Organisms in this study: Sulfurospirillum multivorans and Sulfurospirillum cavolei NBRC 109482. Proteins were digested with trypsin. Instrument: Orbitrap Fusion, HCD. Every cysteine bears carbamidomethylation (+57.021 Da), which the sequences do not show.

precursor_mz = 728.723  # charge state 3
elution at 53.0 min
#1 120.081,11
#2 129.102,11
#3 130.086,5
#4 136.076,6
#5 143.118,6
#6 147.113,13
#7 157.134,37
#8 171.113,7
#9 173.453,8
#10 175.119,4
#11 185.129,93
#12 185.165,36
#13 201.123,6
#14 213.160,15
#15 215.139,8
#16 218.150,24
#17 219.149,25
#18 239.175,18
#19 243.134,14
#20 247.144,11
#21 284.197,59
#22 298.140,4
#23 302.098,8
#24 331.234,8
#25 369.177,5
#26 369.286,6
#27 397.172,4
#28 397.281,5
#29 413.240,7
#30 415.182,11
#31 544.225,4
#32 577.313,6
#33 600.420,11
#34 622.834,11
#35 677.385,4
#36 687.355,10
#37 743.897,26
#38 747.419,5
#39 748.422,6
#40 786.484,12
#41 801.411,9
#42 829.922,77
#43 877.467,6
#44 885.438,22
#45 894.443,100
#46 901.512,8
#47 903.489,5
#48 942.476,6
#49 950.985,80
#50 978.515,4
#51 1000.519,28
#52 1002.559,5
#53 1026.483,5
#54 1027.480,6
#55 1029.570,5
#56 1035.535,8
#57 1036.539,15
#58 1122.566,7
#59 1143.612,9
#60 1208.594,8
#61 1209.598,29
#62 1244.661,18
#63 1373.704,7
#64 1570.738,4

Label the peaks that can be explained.
147.113: y1, 218.150: y2, 331.234: y3, 600.420: y5, 786.484: y7, 901.512: y8, 1029.570: y9, 1143.612: y10, 1244.661: y11, 622.834: y11²⁺, 1373.704: y12, 687.355: y12²⁺, 743.897: y13²⁺, 801.411: y14²⁺, 829.922: y15²⁺, 894.443: y16²⁺, 950.985: y17²⁺, 1000.519: y18²⁺, 185.129: b2, 284.197: b3, 397.281: b4, 129.102: y1-H2O, 130.086: y1-NH3, 201.123: y2-NH3, 885.438: y16-H2O²⁺, 942.476: y17-NH3²⁺, 157.134: a2, 369.286: a4, 143.118: internal-AV-CO, 171.113: internal-AV, 185.165: internal-VI-CO, 213.160: internal-VI, 215.139: internal-IE-CO, 243.134: internal-IE, 302.098: internal-EGD, 413.240: internal-AVIE, 415.182: internal-IEGD

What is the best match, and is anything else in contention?
LAVIEGDLETNQDADRIIAK
ID confidence: 99%
Close rivals: none close

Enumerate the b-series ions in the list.
b2, b3 and b4.

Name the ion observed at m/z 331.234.
The m/z 331.234 peak is y3, meaning the last 3 residues (IAK), charge 1+.